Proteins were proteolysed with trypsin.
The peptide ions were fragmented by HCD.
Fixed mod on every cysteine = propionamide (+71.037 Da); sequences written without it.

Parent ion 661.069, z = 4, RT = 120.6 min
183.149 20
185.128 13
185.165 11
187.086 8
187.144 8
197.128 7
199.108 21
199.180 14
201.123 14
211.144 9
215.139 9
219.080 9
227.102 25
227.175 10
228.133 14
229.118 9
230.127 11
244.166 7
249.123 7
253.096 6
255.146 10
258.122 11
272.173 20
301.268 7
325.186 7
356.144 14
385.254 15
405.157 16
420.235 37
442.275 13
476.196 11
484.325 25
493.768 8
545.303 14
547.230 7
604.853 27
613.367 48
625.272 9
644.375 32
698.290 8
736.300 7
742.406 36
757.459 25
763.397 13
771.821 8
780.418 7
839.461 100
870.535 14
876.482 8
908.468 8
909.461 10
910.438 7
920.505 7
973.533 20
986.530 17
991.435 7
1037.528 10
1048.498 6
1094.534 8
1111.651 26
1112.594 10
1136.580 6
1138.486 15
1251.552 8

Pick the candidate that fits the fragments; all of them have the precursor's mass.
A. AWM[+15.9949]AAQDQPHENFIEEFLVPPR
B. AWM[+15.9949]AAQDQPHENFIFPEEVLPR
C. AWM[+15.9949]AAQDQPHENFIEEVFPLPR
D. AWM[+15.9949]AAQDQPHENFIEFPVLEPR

Option B: AWM[+15.9949]AAQDQPHENFIFPEEVLPR. For the b and y ions, the match counts are 9 for A, 15 for B, 10 for C and 10 for D.

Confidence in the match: firm
Fragment annotation: 183.149 int. LP-CO, 199.108 int. PE-CO, 201.123 int. EV-CO, 211.144 int. LP, 219.080 int. M[+15.9949]A, 227.102 int. PE, 229.118 int. EV, 230.127 a2, 255.146 y2-NH3, 258.122 b2, 272.173 y2, 356.144 int. PEE, 385.254 y3, 405.157 b3, 420.235 y7++, 476.196 b4, 484.325 y4, 493.768 y8++, 547.230 b5, 613.367 y5, 625.272 int. PHENF, 698.290 b12++, 742.406 y6, 771.821 b13++, 839.461 y7, 986.530 y8